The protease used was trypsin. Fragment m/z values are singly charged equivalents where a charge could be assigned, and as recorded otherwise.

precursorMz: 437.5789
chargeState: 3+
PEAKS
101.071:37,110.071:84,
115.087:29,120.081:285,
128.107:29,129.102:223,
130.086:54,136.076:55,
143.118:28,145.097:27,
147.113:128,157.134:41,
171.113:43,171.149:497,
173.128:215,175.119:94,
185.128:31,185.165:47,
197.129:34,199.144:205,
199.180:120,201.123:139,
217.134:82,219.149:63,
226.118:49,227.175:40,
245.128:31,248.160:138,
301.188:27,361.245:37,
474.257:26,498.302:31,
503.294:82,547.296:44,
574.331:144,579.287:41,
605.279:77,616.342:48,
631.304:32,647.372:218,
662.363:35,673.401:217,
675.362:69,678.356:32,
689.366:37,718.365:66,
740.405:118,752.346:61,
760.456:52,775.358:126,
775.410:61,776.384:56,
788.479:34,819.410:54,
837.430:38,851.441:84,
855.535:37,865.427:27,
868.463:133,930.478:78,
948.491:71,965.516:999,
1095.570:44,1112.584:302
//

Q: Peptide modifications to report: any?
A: None to report.

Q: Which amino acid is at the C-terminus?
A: K (lysine).

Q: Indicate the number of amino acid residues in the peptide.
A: Length: 11 residues.

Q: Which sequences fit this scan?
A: VVFPQNQHITK
Confidence: confident

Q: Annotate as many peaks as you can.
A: 965.516 = y(8); 171.149 = a(2); 1112.584 = y(9); 120.081 = immonium F; 129.102 = y(1)-H2O; 199.144 = b(2); 248.160 = y(2); 868.463 = y(7); 147.113 = y(1); 740.405 = y(6); 110.071 = immonium H; 851.441 = y(7)-NH3; 217.134 = int(FP-CO); 605.279 = int(PQNQH); 948.491 = y(8)-NH3; 718.365 = int(PQNQHI); 130.086 = y(1)-NH3; 226.118 = int(PQ); 101.071 = immonium Q; 361.245 = y(3); 245.128 = int(FP); 498.302 = y(4); 474.257 = y(8)-H2O++

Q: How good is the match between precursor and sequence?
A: Since the calculated m/z is 437.5787, the error works out to +0.5 ppm.

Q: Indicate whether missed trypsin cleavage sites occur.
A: Zero.

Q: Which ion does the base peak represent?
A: The peak at m/z 965.516 is assigned to y(8), which represents the last 8 residues (PQNQHITK), charge 1+.